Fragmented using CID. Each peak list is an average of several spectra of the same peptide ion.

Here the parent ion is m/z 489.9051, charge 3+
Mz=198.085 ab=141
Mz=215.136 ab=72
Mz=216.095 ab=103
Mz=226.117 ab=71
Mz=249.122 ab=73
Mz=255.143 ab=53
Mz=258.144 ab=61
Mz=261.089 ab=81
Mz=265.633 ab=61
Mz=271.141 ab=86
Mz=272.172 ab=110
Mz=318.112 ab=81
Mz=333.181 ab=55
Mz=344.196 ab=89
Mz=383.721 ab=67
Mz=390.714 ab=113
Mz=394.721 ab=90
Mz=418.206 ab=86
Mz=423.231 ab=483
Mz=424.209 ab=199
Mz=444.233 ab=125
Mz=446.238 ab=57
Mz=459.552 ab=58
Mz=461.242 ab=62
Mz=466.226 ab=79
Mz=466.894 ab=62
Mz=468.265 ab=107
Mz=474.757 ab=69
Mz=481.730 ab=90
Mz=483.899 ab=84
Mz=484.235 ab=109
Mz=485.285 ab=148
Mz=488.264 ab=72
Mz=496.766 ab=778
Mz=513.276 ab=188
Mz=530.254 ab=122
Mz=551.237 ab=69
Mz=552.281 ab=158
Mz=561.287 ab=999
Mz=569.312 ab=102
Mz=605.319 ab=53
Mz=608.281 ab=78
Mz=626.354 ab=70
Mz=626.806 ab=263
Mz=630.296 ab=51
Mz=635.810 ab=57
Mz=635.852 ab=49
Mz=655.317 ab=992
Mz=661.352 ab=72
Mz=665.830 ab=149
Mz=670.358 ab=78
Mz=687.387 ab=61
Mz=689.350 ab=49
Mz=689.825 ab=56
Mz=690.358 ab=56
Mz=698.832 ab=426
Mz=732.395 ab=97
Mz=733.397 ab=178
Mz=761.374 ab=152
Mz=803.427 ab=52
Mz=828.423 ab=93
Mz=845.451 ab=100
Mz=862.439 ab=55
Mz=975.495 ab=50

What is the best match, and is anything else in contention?
ASGMEFGTTTGRPR
Match probability: 0.99

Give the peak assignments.
198.085 = b3-H2O | 216.095 = b3 | 255.143 = y2-NH3 | 261.089 = int ME | 272.172 = y2 | 318.112 = int GME | 344.196 = y6++ | 394.721 = y7++ | 418.206 = y11+++ | 423.231 = y8++ | 466.226 = y13+++ | 468.265 = y4-NH3 | 483.899 = parent-H2O+++ | 484.235 = parent-H2O+++ iso1 | 485.285 = y4 | 496.766 = y9++ | 552.281 = y10-H2O++ | 561.287 = y10++ | 569.312 = y5-NH3 | 626.806 = y11++ | 655.317 = y12++ | 670.358 = y6-NH3 | 687.387 = y6 | 689.825 = y13-H2O++ | 698.832 = y13++ | 828.423 = y8-NH3 | 845.451 = y8 | 975.495 = y9-NH3